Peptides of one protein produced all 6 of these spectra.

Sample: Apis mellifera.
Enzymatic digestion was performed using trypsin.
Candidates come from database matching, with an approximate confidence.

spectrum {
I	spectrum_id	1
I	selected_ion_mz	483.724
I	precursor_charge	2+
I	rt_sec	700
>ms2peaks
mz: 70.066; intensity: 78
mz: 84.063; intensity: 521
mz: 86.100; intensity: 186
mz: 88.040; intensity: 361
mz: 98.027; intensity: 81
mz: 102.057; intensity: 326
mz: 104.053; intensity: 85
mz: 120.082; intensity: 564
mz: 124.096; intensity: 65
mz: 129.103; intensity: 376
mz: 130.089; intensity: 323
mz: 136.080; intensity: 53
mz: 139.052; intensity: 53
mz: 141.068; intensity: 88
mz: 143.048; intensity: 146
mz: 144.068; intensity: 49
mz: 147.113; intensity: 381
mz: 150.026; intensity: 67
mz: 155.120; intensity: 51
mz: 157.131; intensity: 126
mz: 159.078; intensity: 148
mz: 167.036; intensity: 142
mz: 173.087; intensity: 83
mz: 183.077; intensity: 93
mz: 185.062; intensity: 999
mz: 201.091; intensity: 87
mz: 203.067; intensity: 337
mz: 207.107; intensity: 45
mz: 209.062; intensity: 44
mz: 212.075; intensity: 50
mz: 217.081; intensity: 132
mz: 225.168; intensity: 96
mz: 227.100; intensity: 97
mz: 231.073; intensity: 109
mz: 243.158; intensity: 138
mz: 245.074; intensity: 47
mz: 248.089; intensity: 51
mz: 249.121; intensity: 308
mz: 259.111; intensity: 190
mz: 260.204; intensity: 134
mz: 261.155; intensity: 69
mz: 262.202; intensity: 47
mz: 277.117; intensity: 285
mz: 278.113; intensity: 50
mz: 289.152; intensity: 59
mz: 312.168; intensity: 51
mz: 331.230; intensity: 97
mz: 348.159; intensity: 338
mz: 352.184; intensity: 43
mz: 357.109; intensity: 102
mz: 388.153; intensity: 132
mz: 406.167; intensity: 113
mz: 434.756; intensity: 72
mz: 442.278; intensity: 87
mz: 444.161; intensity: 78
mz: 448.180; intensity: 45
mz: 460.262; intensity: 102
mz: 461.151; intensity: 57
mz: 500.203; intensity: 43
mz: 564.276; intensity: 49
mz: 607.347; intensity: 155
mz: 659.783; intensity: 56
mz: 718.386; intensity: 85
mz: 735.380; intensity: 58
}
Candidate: DDEFEAIK - very high, 99%
Assignments: 147.113 is y1; 260.204 is y2; 331.230 is y3; 460.262 is y4; 607.347 is y5; 129.103 is y1-18; 130.089 is y1-17; 442.278 is y4-18; 718.386 is y6-18; 88.040 is a1; 203.067 is a2; 348.159 is FEA internal; 388.153 is EFE-18 internal; 406.167 is EFE internal; 102.057 is imm(E); 120.082 is imm(F)

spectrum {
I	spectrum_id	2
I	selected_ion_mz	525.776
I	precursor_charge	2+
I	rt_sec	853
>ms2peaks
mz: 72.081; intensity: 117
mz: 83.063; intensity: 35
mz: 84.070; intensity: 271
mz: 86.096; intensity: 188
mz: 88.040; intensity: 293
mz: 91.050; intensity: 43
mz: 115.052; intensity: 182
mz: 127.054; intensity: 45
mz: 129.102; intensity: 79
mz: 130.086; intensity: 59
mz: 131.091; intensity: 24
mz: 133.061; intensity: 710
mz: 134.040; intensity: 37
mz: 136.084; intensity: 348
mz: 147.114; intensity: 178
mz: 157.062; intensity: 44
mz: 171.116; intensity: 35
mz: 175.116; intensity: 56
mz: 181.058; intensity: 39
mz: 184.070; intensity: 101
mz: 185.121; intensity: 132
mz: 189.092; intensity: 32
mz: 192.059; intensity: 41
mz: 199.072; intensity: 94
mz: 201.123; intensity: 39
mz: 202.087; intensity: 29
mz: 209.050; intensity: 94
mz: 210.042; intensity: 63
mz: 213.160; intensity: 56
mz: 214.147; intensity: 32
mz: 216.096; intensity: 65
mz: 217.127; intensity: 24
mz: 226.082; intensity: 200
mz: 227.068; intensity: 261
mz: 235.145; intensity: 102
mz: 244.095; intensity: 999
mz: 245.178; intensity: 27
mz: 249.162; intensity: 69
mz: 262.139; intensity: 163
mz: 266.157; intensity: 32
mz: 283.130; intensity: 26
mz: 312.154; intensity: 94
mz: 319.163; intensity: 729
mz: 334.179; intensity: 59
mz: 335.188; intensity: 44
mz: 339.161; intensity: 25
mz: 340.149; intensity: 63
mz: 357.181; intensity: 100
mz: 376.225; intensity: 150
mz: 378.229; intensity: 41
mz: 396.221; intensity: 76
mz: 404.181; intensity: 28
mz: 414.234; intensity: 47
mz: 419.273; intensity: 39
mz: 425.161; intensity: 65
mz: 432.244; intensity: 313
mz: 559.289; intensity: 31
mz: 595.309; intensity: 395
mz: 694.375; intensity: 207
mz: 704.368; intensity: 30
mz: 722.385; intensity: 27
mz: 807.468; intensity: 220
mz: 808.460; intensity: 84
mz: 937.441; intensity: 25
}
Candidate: DQLVYLGDK - very high, 99%
Assignments: 147.114 is y1; 262.139 is y2; 319.163 is y3; 432.244 is y4; 595.309 is y5; 694.375 is y6; 807.468 is y7; 244.095 is b2; 357.181 is b3; 129.102 is y1-18; 130.086 is y1-17; 414.234 is y4-18; 226.082 is b2-18; 227.068 is b2-17; 339.161 is b3-18; 340.149 is b3-17; 88.040 is a1; 216.096 is a2; 171.116 is LG internal; 213.160 is LV internal; 334.179 is YLG internal; 376.225 is LVY internal; 72.081 is imm(V); 86.096 is imm(L/I); 808.460 is y7 13C

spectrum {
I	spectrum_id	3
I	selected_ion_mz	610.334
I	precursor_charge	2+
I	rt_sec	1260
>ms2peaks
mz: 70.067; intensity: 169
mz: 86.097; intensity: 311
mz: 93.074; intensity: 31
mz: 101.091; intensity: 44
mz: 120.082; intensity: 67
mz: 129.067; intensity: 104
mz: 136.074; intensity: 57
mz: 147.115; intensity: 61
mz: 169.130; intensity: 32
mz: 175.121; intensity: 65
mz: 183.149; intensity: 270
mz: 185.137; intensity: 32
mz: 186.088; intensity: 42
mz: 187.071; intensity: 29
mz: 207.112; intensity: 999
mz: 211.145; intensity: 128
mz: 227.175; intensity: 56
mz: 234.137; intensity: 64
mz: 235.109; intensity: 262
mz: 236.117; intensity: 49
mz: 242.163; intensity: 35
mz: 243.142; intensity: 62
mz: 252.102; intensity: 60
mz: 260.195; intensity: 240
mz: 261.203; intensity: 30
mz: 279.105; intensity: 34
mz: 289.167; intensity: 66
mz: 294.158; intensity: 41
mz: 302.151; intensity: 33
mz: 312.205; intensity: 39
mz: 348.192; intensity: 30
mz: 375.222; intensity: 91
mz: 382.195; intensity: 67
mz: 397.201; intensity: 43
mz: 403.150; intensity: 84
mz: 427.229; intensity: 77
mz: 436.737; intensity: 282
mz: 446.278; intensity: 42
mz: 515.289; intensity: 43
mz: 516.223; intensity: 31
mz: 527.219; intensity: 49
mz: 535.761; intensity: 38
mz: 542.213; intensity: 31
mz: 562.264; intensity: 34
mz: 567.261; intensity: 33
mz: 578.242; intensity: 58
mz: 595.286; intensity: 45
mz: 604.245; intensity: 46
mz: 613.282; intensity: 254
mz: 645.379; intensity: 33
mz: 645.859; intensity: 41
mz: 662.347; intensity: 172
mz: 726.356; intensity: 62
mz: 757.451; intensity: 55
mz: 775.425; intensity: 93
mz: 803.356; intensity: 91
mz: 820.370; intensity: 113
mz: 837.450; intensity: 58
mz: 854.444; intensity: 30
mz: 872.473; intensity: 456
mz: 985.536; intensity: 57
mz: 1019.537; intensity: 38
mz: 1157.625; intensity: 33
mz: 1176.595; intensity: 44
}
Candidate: SFLPITDADLK - very high, 99%
Assignments: 147.115 is y1; 260.195 is y2; 375.222 is y3; 446.278 is y4; 662.347 is y6; 775.425 is y7; 872.473 is y8; 436.737 is y8(2+); 985.536 is y9; 235.109 is b2; 348.192 is b3; 854.444 is y8-18; 427.229 is b4-18; 207.112 is a2; 183.149 is LP-28 internal; 187.071 is DA internal; 211.145 is LP internal; 403.150 is TDAD internal; 613.282 is PITDAD internal; 70.067 is imm(P); 86.097 is imm(L/I); 120.082 is imm(F); 236.117 is b2 13C; 261.203 is y2 13C

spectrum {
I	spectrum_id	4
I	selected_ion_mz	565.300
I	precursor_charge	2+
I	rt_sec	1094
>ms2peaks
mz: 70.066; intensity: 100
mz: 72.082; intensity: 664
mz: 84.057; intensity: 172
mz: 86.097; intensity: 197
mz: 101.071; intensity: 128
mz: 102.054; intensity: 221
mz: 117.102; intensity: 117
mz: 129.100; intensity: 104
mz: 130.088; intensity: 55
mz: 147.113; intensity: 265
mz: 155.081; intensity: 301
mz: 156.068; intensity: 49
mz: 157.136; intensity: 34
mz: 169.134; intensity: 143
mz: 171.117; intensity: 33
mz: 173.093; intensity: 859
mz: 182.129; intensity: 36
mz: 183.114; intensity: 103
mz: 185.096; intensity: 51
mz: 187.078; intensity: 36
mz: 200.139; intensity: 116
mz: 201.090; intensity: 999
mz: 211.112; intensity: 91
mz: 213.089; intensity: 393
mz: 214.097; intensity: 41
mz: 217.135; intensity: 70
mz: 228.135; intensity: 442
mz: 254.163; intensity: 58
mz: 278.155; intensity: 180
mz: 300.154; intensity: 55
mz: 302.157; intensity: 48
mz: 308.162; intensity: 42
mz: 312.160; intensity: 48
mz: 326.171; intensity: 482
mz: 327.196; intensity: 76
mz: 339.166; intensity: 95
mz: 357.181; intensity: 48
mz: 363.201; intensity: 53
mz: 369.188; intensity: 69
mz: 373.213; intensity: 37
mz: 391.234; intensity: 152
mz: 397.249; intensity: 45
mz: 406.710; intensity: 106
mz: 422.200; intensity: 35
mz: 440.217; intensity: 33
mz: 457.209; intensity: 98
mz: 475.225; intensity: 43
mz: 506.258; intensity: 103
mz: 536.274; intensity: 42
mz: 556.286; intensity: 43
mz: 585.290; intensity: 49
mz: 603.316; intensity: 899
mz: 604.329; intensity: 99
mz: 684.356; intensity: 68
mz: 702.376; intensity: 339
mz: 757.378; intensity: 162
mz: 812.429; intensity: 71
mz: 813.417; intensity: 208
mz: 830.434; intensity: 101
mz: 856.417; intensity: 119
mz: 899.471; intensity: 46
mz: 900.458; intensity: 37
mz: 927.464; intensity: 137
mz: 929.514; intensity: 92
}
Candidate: AEVQVPDLMK - very high, 99%
Assignments: 147.113 is y1; 278.155 is y2; 391.234 is y3; 506.258 is y4; 603.316 is y5; 302.157 is y5(2+); 702.376 is y6; 830.434 is y7; 929.514 is y8; 201.090 is b2; 300.154 is b3; 129.100 is y1-18; 130.088 is y1-17; 585.290 is y5-18; 684.356 is y6-18; 812.429 is y7-18; 813.417 is y7-17; 406.710 is y7-18(2+); 173.093 is a2; 556.286 is p-18(2+); 200.139 is VQ-28 internal; 213.089 is PD internal; 228.135 is VQ internal; 326.171 is PDL internal; 327.196 is VQV internal; 440.217 is QVPD internal; 457.209 is PDLM internal; 70.066 is imm(P); 72.082 is imm(V); 86.097 is imm(L/I); 101.071 is imm(Q); 102.054 is imm(E); 604.329 is y5 13C

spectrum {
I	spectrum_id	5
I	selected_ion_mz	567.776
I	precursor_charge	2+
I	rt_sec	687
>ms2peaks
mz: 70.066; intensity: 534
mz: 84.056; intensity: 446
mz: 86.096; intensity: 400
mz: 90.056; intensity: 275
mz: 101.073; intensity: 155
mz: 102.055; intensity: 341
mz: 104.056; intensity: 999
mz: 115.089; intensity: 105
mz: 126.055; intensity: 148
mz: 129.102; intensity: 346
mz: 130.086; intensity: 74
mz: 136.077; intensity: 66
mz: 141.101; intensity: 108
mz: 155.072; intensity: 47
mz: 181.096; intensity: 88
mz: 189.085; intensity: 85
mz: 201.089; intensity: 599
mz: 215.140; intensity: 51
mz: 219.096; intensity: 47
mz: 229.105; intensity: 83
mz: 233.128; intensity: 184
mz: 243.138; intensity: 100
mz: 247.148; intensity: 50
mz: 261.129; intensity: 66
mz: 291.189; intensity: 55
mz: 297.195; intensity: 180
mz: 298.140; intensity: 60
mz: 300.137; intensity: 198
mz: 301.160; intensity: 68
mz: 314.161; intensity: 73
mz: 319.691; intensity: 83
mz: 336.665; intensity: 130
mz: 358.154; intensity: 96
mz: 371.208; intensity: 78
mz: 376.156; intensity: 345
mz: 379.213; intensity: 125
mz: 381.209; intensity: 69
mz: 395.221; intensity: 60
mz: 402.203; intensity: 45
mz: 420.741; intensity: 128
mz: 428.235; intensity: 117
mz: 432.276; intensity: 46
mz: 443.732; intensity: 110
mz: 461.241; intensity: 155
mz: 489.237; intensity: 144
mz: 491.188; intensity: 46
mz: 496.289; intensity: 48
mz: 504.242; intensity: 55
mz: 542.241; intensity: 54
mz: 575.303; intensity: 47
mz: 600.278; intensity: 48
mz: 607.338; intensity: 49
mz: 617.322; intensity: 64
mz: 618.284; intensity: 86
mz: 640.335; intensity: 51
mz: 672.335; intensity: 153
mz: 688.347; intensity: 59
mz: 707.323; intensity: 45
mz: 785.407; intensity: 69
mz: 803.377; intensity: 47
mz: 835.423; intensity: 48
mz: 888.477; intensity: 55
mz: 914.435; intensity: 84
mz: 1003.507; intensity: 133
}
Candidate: MPAKPYDLEA - very high, 99%
Assignments: 90.056 is y1; 219.096 is y2; 707.323 is y6; 835.423 is y7; 1003.507 is y9; 229.105 is b2; 300.137 is b3; 428.235 is b4; 688.347 is b6; 803.377 is b7; 402.203 is b7(2+); 201.089 is y2-18; 104.056 is a1; 215.140 is LE-28 internal; 233.128 is PY-28 internal; 243.138 is LE internal; 261.129 is PY internal; 297.195 is PAK internal; 376.156 is PYD internal; 489.237 is PYDL internal; 504.242 is KPYD internal; 618.284 is PYDLE internal; 672.335 is PAKPYD internal; 70.066 is imm(P); 86.096 is imm(L/I); 102.055 is imm(E); 136.077 is imm(Y)

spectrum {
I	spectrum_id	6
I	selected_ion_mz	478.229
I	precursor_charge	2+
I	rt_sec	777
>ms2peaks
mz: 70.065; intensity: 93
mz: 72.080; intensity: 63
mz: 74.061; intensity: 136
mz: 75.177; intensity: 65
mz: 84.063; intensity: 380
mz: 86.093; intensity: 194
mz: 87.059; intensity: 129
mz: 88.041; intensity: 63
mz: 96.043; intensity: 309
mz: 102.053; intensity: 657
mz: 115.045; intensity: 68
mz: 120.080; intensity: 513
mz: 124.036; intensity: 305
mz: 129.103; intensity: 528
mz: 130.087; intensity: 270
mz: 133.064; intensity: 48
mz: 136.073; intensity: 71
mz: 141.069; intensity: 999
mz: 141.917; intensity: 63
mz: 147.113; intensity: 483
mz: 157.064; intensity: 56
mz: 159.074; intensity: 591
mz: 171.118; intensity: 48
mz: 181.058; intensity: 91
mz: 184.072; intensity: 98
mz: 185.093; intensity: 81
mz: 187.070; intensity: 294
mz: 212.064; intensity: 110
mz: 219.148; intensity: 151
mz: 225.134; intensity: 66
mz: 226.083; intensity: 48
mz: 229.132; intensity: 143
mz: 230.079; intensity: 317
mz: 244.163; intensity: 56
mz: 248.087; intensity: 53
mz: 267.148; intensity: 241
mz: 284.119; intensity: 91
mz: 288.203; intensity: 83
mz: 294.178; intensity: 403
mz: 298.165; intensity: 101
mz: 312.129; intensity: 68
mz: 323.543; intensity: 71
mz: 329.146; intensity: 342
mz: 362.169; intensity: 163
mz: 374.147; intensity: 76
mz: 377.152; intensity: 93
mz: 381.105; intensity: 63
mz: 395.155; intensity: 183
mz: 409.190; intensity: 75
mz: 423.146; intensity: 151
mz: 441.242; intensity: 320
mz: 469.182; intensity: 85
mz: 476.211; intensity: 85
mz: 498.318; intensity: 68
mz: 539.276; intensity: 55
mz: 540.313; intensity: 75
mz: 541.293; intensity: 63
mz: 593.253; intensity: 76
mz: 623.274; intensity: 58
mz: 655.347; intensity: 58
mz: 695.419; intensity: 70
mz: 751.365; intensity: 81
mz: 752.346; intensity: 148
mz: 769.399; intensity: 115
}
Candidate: GENDVFFK - very high, 99%
Assignments: 147.113 is y1; 294.178 is y2; 441.242 is y3; 540.313 is y4; 655.347 is y5; 769.399 is y6; 187.070 is b2; 129.103 is y1-18; 130.087 is y1-17; 751.365 is y6-18; 752.346 is y6-17; 159.074 is a2; 329.146 is NDV internal; 362.169 is DVF internal; 476.211 is NDVF internal; 72.080 is imm(V); 88.041 is imm(D); 102.053 is imm(E); 120.080 is imm(F)

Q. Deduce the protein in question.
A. Uncharacterized protein LOC102655436 (LOC102655436, A0A7M7MSH4).